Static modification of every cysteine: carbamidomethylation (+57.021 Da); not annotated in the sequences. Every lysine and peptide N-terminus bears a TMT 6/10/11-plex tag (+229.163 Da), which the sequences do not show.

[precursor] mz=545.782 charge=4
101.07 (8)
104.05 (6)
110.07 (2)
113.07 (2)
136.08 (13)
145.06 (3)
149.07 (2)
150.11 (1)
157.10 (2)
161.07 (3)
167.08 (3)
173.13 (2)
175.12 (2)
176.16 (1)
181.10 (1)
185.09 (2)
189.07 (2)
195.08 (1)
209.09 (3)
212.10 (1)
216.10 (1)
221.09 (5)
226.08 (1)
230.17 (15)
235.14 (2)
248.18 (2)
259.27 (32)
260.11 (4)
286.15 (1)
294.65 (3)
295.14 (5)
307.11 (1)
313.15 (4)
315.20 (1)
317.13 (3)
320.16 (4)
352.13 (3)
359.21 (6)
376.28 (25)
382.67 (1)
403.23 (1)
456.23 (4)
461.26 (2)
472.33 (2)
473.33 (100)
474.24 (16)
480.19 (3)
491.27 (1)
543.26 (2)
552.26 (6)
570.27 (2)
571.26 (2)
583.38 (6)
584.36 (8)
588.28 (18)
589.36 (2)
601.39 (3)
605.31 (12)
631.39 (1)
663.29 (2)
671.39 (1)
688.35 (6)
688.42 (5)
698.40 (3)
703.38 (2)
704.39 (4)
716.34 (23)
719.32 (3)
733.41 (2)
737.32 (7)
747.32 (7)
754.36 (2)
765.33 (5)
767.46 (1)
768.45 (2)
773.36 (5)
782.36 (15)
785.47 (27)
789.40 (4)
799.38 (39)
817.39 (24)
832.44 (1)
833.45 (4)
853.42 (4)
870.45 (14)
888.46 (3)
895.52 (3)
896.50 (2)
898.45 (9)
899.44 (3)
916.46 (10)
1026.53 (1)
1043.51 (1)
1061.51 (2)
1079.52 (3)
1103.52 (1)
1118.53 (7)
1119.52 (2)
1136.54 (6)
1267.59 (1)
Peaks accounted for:
y2 473.33
b5-H2O 799.38
y5 785.47
y1 376.28
b5 817.39
b4 716.34
b3 588.28
b2 474.24
cleaved tag 230.17
immonium Y 136.08
b6 916.46
b6-H2O 898.45
immonium Q 101.07
y3-NH3 584.36
b8-H2O 1118.53
a4 688.35
b8 1136.54
b1 359.21
y3-H2O 583.38
immonium M 104.05
int(QPS-H2O) 295.14
y4 688.42
int(YG) 221.09
a5 789.40
int(MQ) 260.11
int(QPS) 313.15
b2-H2O 456.23
int(VYG) 320.16
a6 888.46
y3 601.39
int(YGM) 352.13
y6-H2O 895.52
b6-NH3 899.44
int(YGMQ) 480.19
int(PS-H2O) 167.08
b7 1079.52
int(GM-CO) 161.07
int(GMQ) 317.13
int(PS) 185.09
b8-NH3 1119.52
int(GM) 189.07
y5-NH3 768.45
y6-NH3 896.50
b3-NH3 571.26
int(PS-CO) 157.10
b3-H2O 570.27
b7-H2O 1061.51
int(SQ) 216.10
y5-H2O 767.46
b9 1267.59
y4-NH3 671.39
Assignment: EDNQTVYGMQPSQPK
Confidence: confident
Mods: only the fixed ones | Chemical formula: C88[13C]8H152N22[15N]2O31S | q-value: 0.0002 | Precursor neutral mass: 2179.099 Da | Stretches of unproven order: none

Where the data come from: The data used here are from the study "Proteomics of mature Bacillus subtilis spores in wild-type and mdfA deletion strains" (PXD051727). Source species: Bacillus subtilis PY79. Recorded for this sample: strain: PY79; material: mature spores; extract: high pH reversed-phase peptide fraction; fraction: 2. Digestion protease: trypsin. Acquired on Orbitrap Fusion.